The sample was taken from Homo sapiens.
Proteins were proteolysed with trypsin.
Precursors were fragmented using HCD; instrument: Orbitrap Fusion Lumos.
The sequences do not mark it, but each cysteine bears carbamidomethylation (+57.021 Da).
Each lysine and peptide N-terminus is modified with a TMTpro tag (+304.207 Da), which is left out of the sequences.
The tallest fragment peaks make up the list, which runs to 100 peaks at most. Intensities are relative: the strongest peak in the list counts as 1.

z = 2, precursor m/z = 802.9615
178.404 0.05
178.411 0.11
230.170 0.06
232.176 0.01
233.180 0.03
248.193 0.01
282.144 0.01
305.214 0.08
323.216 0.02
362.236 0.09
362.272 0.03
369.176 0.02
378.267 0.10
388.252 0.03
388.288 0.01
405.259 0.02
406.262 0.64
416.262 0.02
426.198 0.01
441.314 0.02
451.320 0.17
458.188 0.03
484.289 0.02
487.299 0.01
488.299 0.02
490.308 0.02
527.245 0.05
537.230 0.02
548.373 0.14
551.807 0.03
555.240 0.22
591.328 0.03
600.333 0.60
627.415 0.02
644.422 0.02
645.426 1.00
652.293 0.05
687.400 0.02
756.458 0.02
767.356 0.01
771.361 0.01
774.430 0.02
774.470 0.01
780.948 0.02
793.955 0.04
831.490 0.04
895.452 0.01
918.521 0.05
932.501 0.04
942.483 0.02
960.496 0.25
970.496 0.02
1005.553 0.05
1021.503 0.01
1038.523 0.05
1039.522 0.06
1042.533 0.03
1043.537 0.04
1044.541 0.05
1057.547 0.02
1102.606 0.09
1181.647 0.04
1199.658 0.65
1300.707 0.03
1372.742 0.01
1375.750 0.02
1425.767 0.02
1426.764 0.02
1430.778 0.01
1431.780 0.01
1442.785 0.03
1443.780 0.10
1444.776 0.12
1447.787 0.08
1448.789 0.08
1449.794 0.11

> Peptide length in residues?
A total of 10 residues.

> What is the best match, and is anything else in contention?
TPPSSGEPPK (0.99)

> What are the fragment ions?
282.144: int PPS
305.214: whole tag
369.176: int PPSS
378.267: a1
406.262: b1
426.198: int PPSSG
451.320: y1
458.188: int PSSGE
548.373: y2
551.807: y8^2
555.240: int PPSSGE
591.328: y9-H2O^2
600.333: y9^2
627.415: y3-H2O
645.426: y3
687.400: b4
756.458: y4-H2O
774.430: b5
774.470: y4
793.955: p-H2O^2
831.490: y5
918.521: y6
932.501: a7
942.483: b7-H2O
960.496: b7
1005.553: y7
1057.547: b8
1102.606: y8
1181.647: y9-H2O
1199.658: y9

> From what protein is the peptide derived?
Microtubule-associated protein tau (MAPT, P10636), residues 498 to 507.

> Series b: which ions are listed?
b1, b4, b5, b7 and b8.

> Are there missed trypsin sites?
No.